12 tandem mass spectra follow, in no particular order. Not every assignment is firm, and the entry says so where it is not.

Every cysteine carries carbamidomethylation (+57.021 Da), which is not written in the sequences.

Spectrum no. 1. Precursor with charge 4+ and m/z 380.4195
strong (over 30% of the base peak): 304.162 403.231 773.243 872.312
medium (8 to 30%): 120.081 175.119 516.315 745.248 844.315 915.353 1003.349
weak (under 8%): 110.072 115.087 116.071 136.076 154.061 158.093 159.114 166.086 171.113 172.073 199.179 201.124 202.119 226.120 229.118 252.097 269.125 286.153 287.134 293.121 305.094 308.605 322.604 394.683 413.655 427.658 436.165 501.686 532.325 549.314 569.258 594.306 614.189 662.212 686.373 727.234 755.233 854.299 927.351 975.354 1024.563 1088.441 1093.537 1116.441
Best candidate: ASFGEGGEVMLVER plus a calcium ion in place of two protons (+37.947 Da), site not determined (40%); none of these (60%)
Neutral mass: 1517.649 Da
Peak labels:
773.243: b8
872.312: b9
304.162: y2
403.231: y3
844.315: a9
175.119: y1
745.248: a8
1003.349: b10
120.081: immonium F
516.315: y4
1088.441: a11
287.134: y2-NH3
975.354: a10
286.153: y2-H2O
755.233: b8-H2O
1116.441: b11
158.093: y1-NH3
201.124: internal EV-CO
854.299: b9-H2O
229.118: internal EV
202.119: y3++

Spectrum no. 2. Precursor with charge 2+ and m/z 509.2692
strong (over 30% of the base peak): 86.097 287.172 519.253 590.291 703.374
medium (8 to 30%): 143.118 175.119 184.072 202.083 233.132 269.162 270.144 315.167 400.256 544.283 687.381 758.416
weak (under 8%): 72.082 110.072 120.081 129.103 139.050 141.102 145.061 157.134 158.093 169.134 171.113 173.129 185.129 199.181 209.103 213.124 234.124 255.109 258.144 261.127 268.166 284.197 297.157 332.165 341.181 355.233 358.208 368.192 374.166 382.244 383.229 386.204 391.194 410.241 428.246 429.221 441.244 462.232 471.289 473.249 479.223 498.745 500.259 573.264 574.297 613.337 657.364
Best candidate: GSGLIAGATS(+27.99)R (55%); GSGLIAGAT(+27.99)SR (35%)
Species: Sordaria macrospora
Neutral mass: 1016.524 Da
Peak labels, taking the likeliest candidate:
590.291: y6
703.374: y7
86.097: immonium L/I
519.253: y5
287.172: a4
184.072: b3-H2O
315.167: b4
202.083: b3
175.119: y1
143.118: internal GL-CO
297.157: b4-H2O
185.129: internal IA
462.232: y4
145.061: b2
171.113: internal GL
157.134: internal IA-CO
410.241: b5-H2O
258.144: internal SGL
158.093: y1-NH3
374.166: y3-NH3
355.233: internal GLIA
573.264: y6-NH3
391.194: y3
284.197: internal GLI

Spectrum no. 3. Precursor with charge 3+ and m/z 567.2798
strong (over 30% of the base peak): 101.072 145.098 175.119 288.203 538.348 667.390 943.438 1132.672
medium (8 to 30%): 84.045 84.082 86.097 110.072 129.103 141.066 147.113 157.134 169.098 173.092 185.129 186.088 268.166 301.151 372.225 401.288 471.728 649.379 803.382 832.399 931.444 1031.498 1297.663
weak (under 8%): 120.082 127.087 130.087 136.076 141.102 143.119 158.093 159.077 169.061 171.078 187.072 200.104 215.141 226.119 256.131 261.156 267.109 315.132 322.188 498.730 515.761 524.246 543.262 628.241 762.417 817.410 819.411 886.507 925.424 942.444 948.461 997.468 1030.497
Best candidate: ADQSPAVVQSHQEFR picked at isotope +1 (99%)
Modified residues: none
Formula: C72H111N23O25
Calculated mass: 1697.8121 Da
Share of listed intensity explained: 24%
Species: Sordaria macrospora
Neutral mass: 1698.818 Da (M+1 peak)
Peak labels:
175.119: y1
101.072: immonium Q
84.045: immonium E-H2O
1297.663: y11
110.072: immonium H
931.444: y7
803.382: y6
1031.498: y8 isotope
1030.497: y8
322.188: y2
159.077: a2
187.072: b2
169.061: b2-H2O
158.093: y1-NH3
120.082: immonium F
226.119: y3++
515.761: y8++
315.132: b3

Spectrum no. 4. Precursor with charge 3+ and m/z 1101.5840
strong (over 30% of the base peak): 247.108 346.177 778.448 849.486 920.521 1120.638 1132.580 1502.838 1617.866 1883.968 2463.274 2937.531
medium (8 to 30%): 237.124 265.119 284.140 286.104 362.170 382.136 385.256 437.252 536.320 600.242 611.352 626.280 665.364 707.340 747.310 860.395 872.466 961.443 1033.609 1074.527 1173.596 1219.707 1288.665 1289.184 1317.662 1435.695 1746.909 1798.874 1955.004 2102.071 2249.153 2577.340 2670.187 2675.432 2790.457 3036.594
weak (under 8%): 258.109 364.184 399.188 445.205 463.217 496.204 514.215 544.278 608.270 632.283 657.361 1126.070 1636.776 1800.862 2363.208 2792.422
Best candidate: YTVFDVLTLFFAHEDPWVSLAALEVYVR picked at isotope +2 (99%)
Modified residues: none
Formula: C160H230N34O42
Calculated mass: 3299.6907 Da
Share of listed intensity explained: 73%
Species: Sordaria macrospora
Neutral mass: 3301.730 Da (M+2 peak)
Peak labels:
1502.838: y13
1120.638: y10
920.521: y8
849.486: y7
2937.531: y25
1883.968: y16
346.177: b3-H2O
247.108: b2-H2O
2463.274: y21
778.448: y6
1617.866: y14
1219.707: y11
665.364: y5
1746.909: y15
536.320: y4
1955.004: y17
2790.457: y24
1033.609: y9
2102.071: y18
265.119: b2
2249.153: y19
362.170: internal VFD
3036.594: y26
2675.432: y23
1798.874: b15
237.124: a2
437.252: y3
284.140: internal PW
626.280: b5
382.136: internal HED
707.340: b6-H2O
608.270: b5-H2O
463.217: internal TVFD
364.184: b3

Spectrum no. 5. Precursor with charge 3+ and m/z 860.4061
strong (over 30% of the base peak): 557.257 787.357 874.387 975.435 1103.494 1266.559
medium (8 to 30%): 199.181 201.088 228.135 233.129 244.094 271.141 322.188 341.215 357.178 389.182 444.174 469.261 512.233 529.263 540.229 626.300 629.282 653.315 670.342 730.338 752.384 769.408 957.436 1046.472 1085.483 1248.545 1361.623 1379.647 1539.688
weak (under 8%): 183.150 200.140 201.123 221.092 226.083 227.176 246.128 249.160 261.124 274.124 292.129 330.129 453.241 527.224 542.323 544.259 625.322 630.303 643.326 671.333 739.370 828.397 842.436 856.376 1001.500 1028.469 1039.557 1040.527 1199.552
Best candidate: AEENIIVGNVCLYGATSGTCFFR picked at isotope +1 (60%); AEENIIVGN(+0.98)VCLYGATSGTCFFR (40%)
Species: Sordaria macrospora
Neutral mass: 2578.196 Da (M+1 peak)
Peak labels, taking the likeliest candidate:
1103.494: y10
787.357: y6
975.435: y8
874.387: y7
1266.559: y11
557.257: b5
1046.472: y9
1085.483: y10-H2O
444.174: b4
1248.545: y11-H2O
1379.647: y12
730.338: y5
201.088: b2
670.342: b6
957.436: y8-H2O
1539.688: y13
529.263: a5
271.141: internal VGN
653.315: b6-NH3
769.408: b7
244.094: internal EN
629.282: y4
540.229: b5-NH3
357.178: internal ENI
199.181: internal II-CO
228.135: internal NI
1361.623: y12-H2O
752.384: b7-NH3
469.261: y3
322.188: y2
200.140: internal NI-CO
274.124: internal CL
330.129: b3
246.128: internal CL-CO
221.092: internal YG
292.129: internal YGA
227.176: internal II
1028.469: y9-H2O
226.083: internal EN-H2O
856.376: y7-H2O

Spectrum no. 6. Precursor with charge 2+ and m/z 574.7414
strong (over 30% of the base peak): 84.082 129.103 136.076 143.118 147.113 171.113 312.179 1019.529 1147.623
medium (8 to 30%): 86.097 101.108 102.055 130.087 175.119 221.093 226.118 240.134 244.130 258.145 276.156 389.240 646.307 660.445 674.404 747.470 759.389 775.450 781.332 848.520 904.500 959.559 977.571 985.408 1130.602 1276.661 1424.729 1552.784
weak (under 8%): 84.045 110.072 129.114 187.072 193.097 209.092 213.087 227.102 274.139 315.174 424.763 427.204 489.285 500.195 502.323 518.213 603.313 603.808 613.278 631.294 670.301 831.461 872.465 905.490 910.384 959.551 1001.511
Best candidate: YGET(+27.99)GWDHR (75%); none of these (25%)
Neutral mass: 1147.468 Da
Peak labels:
136.076: immonium Y
312.179: y2
985.408: y8
221.093: b2
102.055: immonium E
781.332: y6-H2O
175.119: y1
670.301: y5
193.097: a2
613.278: y4
910.384: y7-H2O
84.045: immonium E-H2O
427.204: y3
110.072: immonium H
129.114: immonium R

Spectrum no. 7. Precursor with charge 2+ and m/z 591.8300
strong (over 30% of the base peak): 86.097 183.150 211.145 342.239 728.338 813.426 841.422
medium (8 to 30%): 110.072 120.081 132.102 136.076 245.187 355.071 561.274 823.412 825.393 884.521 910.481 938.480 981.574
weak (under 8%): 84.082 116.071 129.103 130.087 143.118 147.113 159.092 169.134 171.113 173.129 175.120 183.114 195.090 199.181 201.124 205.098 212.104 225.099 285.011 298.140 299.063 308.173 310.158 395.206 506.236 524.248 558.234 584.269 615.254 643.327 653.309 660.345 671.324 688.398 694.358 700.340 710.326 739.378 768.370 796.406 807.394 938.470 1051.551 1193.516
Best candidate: LGHSEFGLPIL (99%)
Modified residues: none
Formula: C56H87N13O15
Calculated mass: 1181.6445 Da
Share of listed intensity explained: 74%
Species: Sordaria macrospora
Neutral mass: 1181.645 Da
Peak labels:
841.422: b8
183.150: internal LP-CO
86.097: immonium L/I
211.145: internal LP
342.239: y3
813.426: a8
728.338: b7
823.412: b8-H2O
120.081: immonium F
910.481: a9
110.072: immonium H
132.102: y1
245.187: y2
710.326: b7-H2O
308.173: b3
524.248: b5
700.340: a7
143.118: a2
171.113: b2
395.206: b4
506.236: b5-H2O
225.099: internal HS
1051.551: b10
195.090: internal GH
938.470: b9
653.309: b6-H2O
205.098: internal FG

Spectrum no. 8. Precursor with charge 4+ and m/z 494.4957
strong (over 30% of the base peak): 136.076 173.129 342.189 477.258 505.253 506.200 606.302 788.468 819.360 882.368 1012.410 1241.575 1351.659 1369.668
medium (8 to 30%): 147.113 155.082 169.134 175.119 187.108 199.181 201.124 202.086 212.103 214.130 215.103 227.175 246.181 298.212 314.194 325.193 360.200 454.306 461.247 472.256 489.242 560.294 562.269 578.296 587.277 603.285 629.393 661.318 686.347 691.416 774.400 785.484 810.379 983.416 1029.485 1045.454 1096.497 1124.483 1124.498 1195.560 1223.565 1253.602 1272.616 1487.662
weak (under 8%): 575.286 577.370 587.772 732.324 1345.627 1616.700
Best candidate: RGQYTPVGAYLAGDEIVK with a calcium ion in place of two protons (+37.947 Da) (unlocalised) (90%)
Species: Sordaria macrospora
Neutral mass: 1973.954 Da
Peak labels:
342.189: b3
1369.668: y13
505.253: b4
136.076: immonium Y
477.258: a4
1351.659: y13-H2O
606.302: b5
587.277: y11++
1487.662: b14
1272.616: y12
314.194: a3
147.113: y1
214.130: b2
246.181: y2
1616.700: b15

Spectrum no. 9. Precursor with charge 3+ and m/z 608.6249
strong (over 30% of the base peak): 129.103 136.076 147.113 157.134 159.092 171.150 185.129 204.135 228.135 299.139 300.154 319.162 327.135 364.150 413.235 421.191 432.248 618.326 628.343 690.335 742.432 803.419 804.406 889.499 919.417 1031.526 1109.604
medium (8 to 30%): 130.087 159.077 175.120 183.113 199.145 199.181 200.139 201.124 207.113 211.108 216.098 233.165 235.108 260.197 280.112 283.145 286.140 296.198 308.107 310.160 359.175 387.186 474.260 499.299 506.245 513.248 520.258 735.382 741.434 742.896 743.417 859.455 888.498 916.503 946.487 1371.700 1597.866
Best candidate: VVCFLASQDGEWIN(+0.98)GK (99%)
Modified residues: deamidation on N14
Formula: C81H122N20O26S
Calculated mass: 1822.8560 Da
Share of listed intensity explained: 29%
Neutral mass: 1822.853 Da
Peak labels:
319.162: y3
618.326: y5
159.092: immonium W
171.150: a2
129.103: y1-H2O
421.191: internal CFL
204.135: y2
147.113: y1
919.417: y8
432.248: y4
506.245: b4
130.087: y1-NH3
359.175: b3
199.145: b2
286.140: internal IN(+0.98)G
520.258: internal VCFL

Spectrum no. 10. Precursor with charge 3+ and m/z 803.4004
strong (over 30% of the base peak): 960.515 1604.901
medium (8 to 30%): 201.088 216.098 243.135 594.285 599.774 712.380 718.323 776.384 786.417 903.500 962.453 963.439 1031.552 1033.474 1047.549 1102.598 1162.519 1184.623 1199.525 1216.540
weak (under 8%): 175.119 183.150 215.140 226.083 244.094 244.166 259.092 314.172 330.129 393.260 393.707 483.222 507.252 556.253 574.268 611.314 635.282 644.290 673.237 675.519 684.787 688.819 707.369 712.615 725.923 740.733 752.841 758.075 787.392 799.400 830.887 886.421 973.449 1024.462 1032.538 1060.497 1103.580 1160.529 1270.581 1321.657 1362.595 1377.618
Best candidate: KPQQETSSSSSSAAAGVPLSGTSSR picked at isotope +1 (99%)
Modified residues: none
Formula: C96H163N31O41
Calculated mass: 2406.1623 Da
Share of listed intensity explained: 40%
Species: Sordaria macrospora
Neutral mass: 2407.179 Da (M+1 peak)
Peak labels:
960.515: y10
1031.552: y11
594.285: y6
1102.598: y12
903.500: y9
1216.540: b12-H2O
786.417: y8-H2O
963.439: y21++
644.290: b13-H2O++
175.119: y1
688.819: b14++
973.449: b9
886.421: b8
787.392: y8-NH3
1060.497: b10
574.268: b11++
483.222: internal PQQE
707.369: y7
611.314: b5
507.252: y5
799.400: b7
752.841: b16++
393.707: y8-H2O++

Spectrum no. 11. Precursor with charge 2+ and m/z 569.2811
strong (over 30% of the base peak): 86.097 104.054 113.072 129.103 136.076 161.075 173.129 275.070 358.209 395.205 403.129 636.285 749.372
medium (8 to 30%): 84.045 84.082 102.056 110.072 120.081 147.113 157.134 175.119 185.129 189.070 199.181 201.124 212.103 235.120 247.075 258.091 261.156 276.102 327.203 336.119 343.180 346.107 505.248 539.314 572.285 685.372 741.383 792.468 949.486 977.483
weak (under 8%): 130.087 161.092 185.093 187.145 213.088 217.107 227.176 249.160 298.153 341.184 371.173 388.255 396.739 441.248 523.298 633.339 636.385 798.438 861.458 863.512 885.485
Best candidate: GMSLIMM(+15.99)PNK (80%); GMSLIM(+15.99)MPNK (5%)
Species: Sordaria macrospora
Neutral mass: 1136.548 Da
Peak labels, taking the likeliest candidate:
86.097: immonium L/I
358.209: y3
104.054: immonium M
129.103: y1-H2O
636.285: y5
749.372: y6
161.075: a2
189.070: b2
685.372: y6-CH4SO
276.102: b3
258.091: b3-H2O
147.113: y1
84.082: immonium K-NH3
949.486: y8
261.156: y2
505.248: y4
572.285: y5-CH4SO
371.173: b4-H2O
885.485: y8-CH4SO
130.087: y1-NH3
441.248: y4-CH4SO
341.184: y3-NH3

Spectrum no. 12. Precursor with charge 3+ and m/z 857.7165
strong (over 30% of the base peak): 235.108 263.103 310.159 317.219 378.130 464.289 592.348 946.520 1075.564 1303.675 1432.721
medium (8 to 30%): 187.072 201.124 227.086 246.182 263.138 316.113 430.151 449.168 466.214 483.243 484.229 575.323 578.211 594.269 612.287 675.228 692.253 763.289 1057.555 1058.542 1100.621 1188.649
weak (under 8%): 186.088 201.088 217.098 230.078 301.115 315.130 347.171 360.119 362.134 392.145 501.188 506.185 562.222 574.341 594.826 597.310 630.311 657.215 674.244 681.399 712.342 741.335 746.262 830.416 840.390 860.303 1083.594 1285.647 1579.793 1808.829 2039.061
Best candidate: DFDAENADNFEDIEK(+226.08)QFAVK (90%)
Modified residues: biotinylation on K15
Formula: C113H163N27O40S
Calculated mass: 2570.1271 Da
Share of listed intensity explained: 75%
Species: Sordaria macrospora
Neutral mass: 2570.128 Da
Peak labels:
235.108: a2
1075.564: y7
946.520: y6
378.130: b3
1303.675: y9
263.103: b2
464.289: y4
592.348: y5
317.219: y3
1432.721: y10
246.182: y2
1188.649: y8
449.168: b4
763.289: b7
1057.555: y7-H2O
612.287: internal EK(+226.08)Q
594.269: internal EK(+226.08)Q-H2O
578.211: b5
483.243: internal K(+226.08)Q
1058.542: y7-NH3
575.323: y5-NH3
316.113: internal DAE
675.228: b6-NH3
692.253: b6
187.072: internal DA
301.115: internal NAD
230.078: internal DN
347.171: internal QFA
746.262: b7-NH3
594.826: y8++
186.088: internal NA
630.311: internal K(+226.08)QF
360.119: b3-H2O
392.145: internal FED
1579.793: y11
674.244: b6-H2O
860.303: b8-H2O
201.088: internal AE
315.130: internal AEN
597.310: internal IEK(+226.08)

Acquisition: Origin (species): Sordaria macrospora. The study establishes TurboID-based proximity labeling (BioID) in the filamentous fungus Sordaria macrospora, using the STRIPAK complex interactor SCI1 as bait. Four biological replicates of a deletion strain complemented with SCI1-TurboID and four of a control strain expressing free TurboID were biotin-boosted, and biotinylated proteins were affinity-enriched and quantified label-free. enzyme=trypsin. Data acquired on Q Exactive HF. Processing: isotope clusters collapsed and converted to charge 1; other peaks left as measured.